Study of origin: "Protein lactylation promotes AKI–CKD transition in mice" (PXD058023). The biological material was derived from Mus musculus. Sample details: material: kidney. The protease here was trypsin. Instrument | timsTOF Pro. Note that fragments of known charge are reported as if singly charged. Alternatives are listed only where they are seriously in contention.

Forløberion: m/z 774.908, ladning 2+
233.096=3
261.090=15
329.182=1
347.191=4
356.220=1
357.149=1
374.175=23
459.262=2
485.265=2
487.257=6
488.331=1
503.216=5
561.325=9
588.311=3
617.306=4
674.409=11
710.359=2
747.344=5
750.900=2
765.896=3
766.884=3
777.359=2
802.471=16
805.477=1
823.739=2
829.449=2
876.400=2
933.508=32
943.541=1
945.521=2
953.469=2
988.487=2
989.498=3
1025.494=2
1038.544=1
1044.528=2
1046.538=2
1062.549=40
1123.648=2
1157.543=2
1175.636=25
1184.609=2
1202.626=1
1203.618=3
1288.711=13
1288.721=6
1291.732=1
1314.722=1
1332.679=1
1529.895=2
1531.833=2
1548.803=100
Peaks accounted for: a2 at 233.096, b2 at 261.090, y3-H2O at 329.182, y3 at 347.191, internal-EIL at 356.220, b3 at 374.175, a4 at 459.262, b4 at 487.257, y4 at 561.325, y5 at 674.409, b6 at 747.344, parent-H2O 2+ at 765.896, y6 at 802.471, y7 at 933.508, b8 at 988.487, b8 M+1 at 989.498, y8-H2O at 1044.528, y8 at 1062.549, y9 at 1175.636, b9-H2O at 1184.609, b9 at 1202.626, y10 at 1288.721, parent at 1548.803
Sequence: MEILEMQLK(hib)EAK (90%)
Theoretical neutral mass: 1547.7939 Da
Backbone bonds with an ion: 8 of 11
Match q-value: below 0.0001
Protein: Tropomyosin alpha-4 chain (Tpm4, Q6IRU2)
Position in protein: 105-116
Taxon: Mus musculus
Residues the ladder does not order: M1-E2, E10-K12